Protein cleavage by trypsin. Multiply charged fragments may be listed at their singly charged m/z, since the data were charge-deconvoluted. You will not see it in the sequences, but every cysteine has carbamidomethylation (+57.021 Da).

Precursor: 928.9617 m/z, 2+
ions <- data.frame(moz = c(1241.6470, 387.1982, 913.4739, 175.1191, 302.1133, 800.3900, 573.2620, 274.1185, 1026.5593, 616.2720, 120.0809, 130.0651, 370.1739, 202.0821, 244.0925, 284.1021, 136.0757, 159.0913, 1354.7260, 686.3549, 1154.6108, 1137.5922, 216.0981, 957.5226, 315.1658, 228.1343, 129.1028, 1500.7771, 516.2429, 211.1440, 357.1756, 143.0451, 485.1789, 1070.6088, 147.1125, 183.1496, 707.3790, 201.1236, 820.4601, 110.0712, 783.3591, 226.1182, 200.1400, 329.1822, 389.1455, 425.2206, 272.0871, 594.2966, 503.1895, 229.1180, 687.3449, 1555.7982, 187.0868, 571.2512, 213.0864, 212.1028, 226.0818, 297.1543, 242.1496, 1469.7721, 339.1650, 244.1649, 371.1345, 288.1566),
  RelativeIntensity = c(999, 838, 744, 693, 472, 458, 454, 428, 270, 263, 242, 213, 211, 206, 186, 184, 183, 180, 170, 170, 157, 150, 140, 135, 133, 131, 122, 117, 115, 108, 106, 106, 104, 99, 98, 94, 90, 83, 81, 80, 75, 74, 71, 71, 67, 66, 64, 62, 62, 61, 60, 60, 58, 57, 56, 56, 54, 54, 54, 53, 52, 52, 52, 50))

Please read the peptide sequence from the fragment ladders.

The neutral mass calculated from the precursor m/z 928.9617 and charge 2+ is 1855.909 Da.

y fragments, read from the C-terminus, starting with one water and one proton (19.018):
y1 175.1191: +156.1013 = R
y3 387.1982: +212.0791 = a mass that would fit D + P
y4 516.2429: +129.0447 = E
y5 573.2620: +57.0191 = G
y7 800.3900: +227.1280 = a mass that would fit A + R, or L/I + N, or Q + V
y8 913.4739: +113.0839 = L/I
y9 1026.5593: +113.0854 = L/I
y10 1154.6108: +128.0515 = Q
y11 1241.6470: +87.0362 = S
y12 1354.7260: +113.0790 = L/I
y14 1555.7982: +201.0722 = a mass that would fit N + S
From: last y ion; to: whole peptide (MH+); difference: 301.12 = a mass that would fit D + W

b series, read from the N-terminus, beginning at a proton (1.007):
b2 302.1133: +301.1060 = a mass that would fit D + W
b3 389.1455: +87.0322 = S
b4 503.1895: +114.0440 = N
b5 616.2720: +113.0825 = L/I

Putting the steps together: [301.1060 Da]SNLSQLL[227.1280 Da]GE[212.0791 Da]R. This is not a full sequence. Leu and Ile weigh the same, so both are written L.

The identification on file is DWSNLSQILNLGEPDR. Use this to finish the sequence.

DW accounts for the 301.1060 gap (calc. 301.106).
NL accounts for the 227.1280 gap (calc. 227.127).
PD accounts for the 212.0791 gap (calc. 212.080).
Peptide mass: 1855.906 Da (calculated).

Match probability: 99%
Assignments: 159.0913 -> imm(W), 175.1191 -> y1, 200.1400 -> int. NL-CO, 201.1236 -> int. LS, 202.0821 -> int. SN, 213.0864 -> int. PD, 216.0981 -> int. SQ, 228.1343 -> int. NL, 242.1496 -> int. QI, 274.1185 -> a2, 284.1021 -> b2-H2O, 297.1543 -> int. SNL-H2O, 302.1133 -> b2, 315.1658 -> int. SNL, 329.1822 -> int. LSQ, 370.1739 -> y3-NH3, 371.1345 -> b3-H2O, 387.1982 -> y3, 389.1455 -> b3, 485.1789 -> b4-H2O, 503.1895 -> b4, 516.2429 -> y4, 573.2620 -> y5, 616.2720 -> b5, 783.3591 -> y7-NH3, 800.3900 -> y7, 913.4739 -> y8, 1026.5593 -> y9, 1137.5922 -> y10-NH3, 1154.6108 -> y10, 1241.6470 -> y11, 1354.7260 -> y12, 1555.7982 -> y14